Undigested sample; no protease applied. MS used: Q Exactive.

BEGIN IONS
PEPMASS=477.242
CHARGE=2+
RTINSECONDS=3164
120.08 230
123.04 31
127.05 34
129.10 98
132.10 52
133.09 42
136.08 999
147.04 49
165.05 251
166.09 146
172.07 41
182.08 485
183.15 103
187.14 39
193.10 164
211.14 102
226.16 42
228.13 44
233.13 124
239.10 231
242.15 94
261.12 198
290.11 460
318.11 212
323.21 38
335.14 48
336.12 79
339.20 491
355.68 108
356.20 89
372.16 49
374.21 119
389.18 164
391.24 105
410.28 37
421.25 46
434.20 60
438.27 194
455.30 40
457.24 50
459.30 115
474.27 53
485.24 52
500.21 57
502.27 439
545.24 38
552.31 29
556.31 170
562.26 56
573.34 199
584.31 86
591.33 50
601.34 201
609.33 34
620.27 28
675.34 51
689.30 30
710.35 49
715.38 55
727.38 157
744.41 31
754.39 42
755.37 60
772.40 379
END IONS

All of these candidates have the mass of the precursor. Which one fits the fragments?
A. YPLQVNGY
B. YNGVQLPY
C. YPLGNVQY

Answer: A
In terms of matched b and y ions, the counts are 8 for A, 6 for B and 4 for C.

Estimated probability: 98%
Labelled peaks:
  182.08 y1
  239.10 y2
  261.12 b2
  374.21 b3
  502.27 b4
  601.34 b5
  715.38 b6
  772.40 b7
  335.14 y3-H2O
  336.12 y3-NH3
  434.20 y4-H2O
  356.20 b3-H2O
  485.24 b4-NH3
  584.31 b5-NH3
  754.39 b7-H2O
  755.37 b7-NH3
  233.13 a2
  474.27 a4
  573.34 a5
  172.07 internal NG
  183.15 internal PL-CO
  211.14 internal PL
  228.13 internal QV
  242.15 internal LQ
  339.20 internal PLQ
  438.27 internal PLQV
  552.31 internal PLQVN
  609.33 internal PLQVNG
  136.08 imm Y